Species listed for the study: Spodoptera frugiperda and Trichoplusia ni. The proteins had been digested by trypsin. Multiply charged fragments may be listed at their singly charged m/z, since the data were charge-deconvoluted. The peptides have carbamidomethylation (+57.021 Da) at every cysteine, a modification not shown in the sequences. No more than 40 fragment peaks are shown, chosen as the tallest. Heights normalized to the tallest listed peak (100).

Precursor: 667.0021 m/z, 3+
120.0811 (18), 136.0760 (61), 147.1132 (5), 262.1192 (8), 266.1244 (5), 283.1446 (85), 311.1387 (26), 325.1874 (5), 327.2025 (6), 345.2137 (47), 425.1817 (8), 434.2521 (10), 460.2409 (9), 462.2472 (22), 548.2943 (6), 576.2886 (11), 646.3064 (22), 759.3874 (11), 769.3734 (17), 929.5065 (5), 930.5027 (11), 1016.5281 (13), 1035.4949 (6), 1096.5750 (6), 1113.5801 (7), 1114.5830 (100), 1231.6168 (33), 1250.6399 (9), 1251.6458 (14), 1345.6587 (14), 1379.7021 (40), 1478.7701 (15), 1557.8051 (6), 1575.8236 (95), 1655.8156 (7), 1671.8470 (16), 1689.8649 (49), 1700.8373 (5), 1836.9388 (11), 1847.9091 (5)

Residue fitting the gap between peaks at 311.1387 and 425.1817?
For a gap of 114.0430, the match is asparagine (N), with residue mass 114.0429.

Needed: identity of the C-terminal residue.
K = lysine.

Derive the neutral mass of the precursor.
First m/z − 1.00728, then × 3: 1997.984 Da.

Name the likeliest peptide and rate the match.
YFNPVGAHPSGLIGEDPTK, near certain

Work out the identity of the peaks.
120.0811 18 F immonium
136.0760 61 Y immonium
147.1132 5 y(1)
262.1192 8 int(FN)
266.1244 5 int(GAH)
283.1446 85 a(2)
311.1387 26 b(2)
325.1874 5 int(PVGA)
327.2025 6 y(3)-H2O
345.2137 47 y(3)
425.1817 8 b(3)
434.2521 10 ?
460.2409 9 y(4)
462.2472 22 int(PVGAH)
548.2943 6 y(11)-H2O++
576.2886 11 ?
646.3064 22 y(6)
759.3874 11 y(7)
769.3734 17 ?
929.5065 5 ?
930.5027 11 ?
1016.5281 13 y(10)
1035.4949 6 ?
1096.5750 6 ?
1113.5801 7 y(11)
1114.5830 100 ?
1231.6168 33 ?
1250.6399 9 y(12)
1251.6458 14 ?
1345.6587 14 ?
1379.7021 40 ?
1478.7701 15 ?
1557.8051 6 y(16)-NH3
1575.8236 95 ?
1655.8156 7 ?
1671.8470 16 y(17)-NH3
1689.8649 49 ?
1700.8373 5 ?
1836.9388 11 ?
1847.9091 5 ?

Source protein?
UDP-glucose 4-epimerase (LOC118266424, A0A9R0D045, Spodoptera frugiperda), residues 186 to 204; it is shared, with other genes numbering 2.

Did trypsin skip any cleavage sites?
None were missed.